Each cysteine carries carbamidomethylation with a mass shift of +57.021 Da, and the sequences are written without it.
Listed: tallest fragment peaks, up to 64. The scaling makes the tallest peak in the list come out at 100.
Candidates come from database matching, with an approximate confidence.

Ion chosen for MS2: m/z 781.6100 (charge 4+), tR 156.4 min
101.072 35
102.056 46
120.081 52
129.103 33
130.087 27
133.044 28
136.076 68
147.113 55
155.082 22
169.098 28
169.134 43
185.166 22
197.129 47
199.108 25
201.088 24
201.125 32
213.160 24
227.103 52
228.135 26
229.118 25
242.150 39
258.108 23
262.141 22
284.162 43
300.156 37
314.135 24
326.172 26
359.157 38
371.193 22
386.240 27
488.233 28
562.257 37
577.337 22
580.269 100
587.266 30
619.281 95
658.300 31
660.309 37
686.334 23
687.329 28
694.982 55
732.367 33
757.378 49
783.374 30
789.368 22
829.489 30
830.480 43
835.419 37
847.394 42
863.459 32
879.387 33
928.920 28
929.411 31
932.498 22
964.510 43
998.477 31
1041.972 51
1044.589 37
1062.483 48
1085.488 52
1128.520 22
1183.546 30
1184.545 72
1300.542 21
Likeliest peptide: VSAEAEVAPVSPEVTQEVVEEHCASPEDK with an M+1 precursor
Confidence in the match: 90%
Other possibilities: none
Formula: C131H208N34O52S | Theoretical neutral mass: 3121.4398 Da | Share of listed intensity explained: 38% | Source protein: Microtubule-associated protein 1B (MAP1B, P46821) | Species: Homo sapiens | Neutral mass: 3122.411 Da (M+1 peak)
Annotation: 101.072 (imm(Q)), 102.056 (imm(E)), 129.103 (y1-H2O), 130.087 (y1-NH3), 133.044 (imm(C(cam))), 147.113 (y1), 169.098 (b2-H2O), 262.141 (y2), 284.162 (internal-PVS), 300.156 (internal-AEV), 314.135 (internal-SPE), 326.172 (internal-PEV), 359.157 (internal-TQE), 371.193 (internal-AEVA), 488.233 (y4), 587.266 (b6), 686.334 (b7), 694.982 (y18+++), 757.378 (b8), 789.368 (y21+++), 879.387 (y15++), 928.920 (y16++), 1041.972 (y18++), 1085.488 (y19++), 1183.546 (y21++), 1300.542 (y11)

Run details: The sample analysed here came from Homo sapiens. Experimental condition: material: cells; extract: HLA class I bound peptides (immunoprecipitation); fraction: SCX fraction 1. Spectra were acquired by HCD fragmentation.